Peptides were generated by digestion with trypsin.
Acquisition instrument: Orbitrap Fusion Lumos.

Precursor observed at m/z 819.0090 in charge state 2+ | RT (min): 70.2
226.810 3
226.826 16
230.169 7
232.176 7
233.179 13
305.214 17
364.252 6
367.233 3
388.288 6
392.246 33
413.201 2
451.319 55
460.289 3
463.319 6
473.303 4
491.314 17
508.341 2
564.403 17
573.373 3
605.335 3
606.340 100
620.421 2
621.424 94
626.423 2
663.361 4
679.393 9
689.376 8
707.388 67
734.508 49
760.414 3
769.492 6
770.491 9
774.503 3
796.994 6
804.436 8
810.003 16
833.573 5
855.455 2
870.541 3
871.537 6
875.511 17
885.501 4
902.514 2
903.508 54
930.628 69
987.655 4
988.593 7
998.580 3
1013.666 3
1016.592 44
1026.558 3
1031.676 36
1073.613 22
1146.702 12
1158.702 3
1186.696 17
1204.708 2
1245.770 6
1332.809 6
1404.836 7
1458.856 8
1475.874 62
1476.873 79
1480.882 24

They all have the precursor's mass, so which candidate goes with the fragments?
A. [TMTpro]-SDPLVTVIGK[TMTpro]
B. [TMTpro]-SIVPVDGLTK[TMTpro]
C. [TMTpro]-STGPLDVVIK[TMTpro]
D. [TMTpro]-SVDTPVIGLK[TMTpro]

Choice D, [TMTpro]-SVDTPVIGLK[TMTpro]. The matched b and y ions number 7 for A, 4 for B, 6 for C and 18 for D.

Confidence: 0.99
Marked peaks: [(305.214, "intact tag"), (364.252, "a1"), (367.233, "int. PVIG"), (392.246, "b1"), (413.201, "int. VDTP"), (451.319, "y1"), (463.319, "a2"), (473.303, "b2-H2O"), (491.314, "b2"), (564.403, "y2"), (606.340, "b3"), (621.424, "y3"), (679.393, "a4"), (689.376, "b4-H2O"), (707.388, "b4"), (734.508, "y4"), (804.436, "b5"), (810.003, "p-H2O^2"), (833.573, "y5"), (875.511, "a6"), (885.501, "b6-H2O"), (903.508, "b6"), (930.628, "y6"), (988.593, "a7"), (998.580, "b7-H2O"), (1013.666, "y7-H2O"), (1016.592, "b7"), (1031.676, "y7"), (1073.613, "b8"), (1146.702, "y8"), (1158.702, "a9"), (1186.696, "b9"), (1245.770, "y9")]